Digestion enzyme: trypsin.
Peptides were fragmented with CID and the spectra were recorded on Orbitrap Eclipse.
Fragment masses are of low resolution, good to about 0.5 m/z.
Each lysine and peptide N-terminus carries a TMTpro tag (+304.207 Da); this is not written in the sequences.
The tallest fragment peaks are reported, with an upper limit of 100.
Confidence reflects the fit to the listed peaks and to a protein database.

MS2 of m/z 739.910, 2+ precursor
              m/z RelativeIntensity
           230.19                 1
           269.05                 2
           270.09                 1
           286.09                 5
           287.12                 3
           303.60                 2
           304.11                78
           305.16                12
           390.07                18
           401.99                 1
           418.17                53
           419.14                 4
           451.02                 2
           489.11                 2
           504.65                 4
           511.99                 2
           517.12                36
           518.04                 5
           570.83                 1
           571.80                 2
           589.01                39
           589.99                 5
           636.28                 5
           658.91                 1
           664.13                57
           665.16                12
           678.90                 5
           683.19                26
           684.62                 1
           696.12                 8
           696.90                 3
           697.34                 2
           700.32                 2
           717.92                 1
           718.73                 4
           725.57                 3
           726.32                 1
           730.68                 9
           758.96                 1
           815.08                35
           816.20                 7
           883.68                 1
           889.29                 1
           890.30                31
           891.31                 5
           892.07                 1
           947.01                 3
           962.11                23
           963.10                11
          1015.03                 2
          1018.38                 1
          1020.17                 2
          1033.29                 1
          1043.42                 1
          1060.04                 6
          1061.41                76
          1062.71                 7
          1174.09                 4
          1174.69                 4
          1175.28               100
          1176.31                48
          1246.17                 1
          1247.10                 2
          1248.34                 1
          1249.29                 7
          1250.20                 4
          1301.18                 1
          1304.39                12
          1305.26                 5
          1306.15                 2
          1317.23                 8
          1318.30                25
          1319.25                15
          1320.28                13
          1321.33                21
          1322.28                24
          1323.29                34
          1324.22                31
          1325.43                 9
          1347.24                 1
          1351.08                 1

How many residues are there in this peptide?
Residues: 10.

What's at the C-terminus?
R, arginine.

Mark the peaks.
304.11 y2; 390.07 a1; 418.17 b1; 419.14 b1 isotope; 517.12 b2; 518.04 b2 isotope; 589.01 y5; 589.99 y5 isotope; 636.28 a3; 664.13 b3; 665.16 b3 isotope; 730.68 precursor-H2O^2+; 815.08 y7; 816.20 y7 isotope; 890.30 b5; 891.31 b5 isotope; 962.11 y8; 963.10 y8 isotope; 1061.41 y9; 1175.28 b8; 1176.31 b8 isotope; 1304.39 b9; 1305.26 b9 isotope

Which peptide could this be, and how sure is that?
IVFPEGLDER
ID confidence: 99%

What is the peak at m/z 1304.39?
The peak at m/z 1304.39 is the ion b9, which here means the first 9 residues (IVFPEGLDE), charge 1+.

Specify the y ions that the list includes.
y2, y5, y7, y8 and y9.